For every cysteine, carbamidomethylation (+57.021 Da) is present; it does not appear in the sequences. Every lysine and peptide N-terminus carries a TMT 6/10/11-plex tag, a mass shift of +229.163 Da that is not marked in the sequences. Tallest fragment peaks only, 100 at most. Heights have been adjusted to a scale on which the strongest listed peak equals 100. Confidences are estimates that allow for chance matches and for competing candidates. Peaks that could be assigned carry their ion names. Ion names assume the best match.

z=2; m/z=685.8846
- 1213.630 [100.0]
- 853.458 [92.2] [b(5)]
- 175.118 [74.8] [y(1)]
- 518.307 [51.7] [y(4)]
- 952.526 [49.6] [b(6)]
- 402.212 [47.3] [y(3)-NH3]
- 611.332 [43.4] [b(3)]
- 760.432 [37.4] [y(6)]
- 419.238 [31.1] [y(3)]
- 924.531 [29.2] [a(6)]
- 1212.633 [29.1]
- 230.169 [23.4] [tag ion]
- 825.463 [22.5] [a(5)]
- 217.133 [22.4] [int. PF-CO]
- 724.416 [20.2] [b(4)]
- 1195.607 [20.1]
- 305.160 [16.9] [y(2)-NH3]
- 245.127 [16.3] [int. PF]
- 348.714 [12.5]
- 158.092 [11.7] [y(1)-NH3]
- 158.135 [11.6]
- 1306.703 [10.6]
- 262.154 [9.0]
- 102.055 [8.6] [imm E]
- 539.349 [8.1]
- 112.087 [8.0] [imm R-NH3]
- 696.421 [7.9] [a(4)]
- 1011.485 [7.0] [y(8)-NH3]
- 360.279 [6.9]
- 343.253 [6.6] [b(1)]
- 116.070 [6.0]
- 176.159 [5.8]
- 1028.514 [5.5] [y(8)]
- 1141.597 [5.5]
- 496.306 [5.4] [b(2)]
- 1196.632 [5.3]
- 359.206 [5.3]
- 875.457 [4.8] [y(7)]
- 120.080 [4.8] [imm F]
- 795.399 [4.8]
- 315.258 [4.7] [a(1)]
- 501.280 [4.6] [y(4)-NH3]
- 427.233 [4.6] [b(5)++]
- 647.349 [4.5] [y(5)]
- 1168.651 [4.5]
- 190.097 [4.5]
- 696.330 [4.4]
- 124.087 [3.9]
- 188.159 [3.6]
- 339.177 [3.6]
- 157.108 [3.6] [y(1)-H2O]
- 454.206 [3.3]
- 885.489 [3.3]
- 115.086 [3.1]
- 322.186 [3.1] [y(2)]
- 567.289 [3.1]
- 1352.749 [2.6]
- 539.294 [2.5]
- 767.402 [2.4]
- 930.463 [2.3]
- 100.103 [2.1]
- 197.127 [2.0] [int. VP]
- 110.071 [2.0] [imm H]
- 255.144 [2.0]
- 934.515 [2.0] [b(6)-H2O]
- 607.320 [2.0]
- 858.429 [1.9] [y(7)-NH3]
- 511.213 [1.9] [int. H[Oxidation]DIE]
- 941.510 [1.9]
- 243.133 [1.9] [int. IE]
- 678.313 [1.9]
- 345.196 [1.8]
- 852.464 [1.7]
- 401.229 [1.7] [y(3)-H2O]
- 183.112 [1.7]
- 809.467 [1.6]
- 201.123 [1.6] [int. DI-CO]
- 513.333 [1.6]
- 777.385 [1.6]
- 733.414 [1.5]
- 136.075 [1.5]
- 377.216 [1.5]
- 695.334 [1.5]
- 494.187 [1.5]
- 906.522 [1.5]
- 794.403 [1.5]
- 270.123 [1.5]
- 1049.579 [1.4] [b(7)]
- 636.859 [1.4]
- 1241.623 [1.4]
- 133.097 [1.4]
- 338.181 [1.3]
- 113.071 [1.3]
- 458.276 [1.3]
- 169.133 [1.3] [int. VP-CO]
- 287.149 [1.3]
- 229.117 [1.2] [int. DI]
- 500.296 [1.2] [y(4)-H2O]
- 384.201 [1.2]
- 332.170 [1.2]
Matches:
* LH[Oxidation]DIEVPFR | good
PTMs: oxidation on H2; Chemical formula: C60[13C]4H100N15[15N]O17; Intensity explained: 68%; Cleavages seen: 8 of 8; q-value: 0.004; Organism: Nematostella vectensis; Measured neutral mass: 1369.755 Da

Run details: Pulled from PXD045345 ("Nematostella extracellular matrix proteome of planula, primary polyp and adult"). Species of origin: Nematostella vectensis. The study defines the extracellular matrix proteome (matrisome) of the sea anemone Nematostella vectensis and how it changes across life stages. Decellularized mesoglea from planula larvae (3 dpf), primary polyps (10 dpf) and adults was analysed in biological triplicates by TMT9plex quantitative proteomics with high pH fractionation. Conditions of this sample: material: decellularized mesoglea (extracellular matrix). Proteins were cut into peptides with trypsin. Mass spectrometer used: Q Exactive.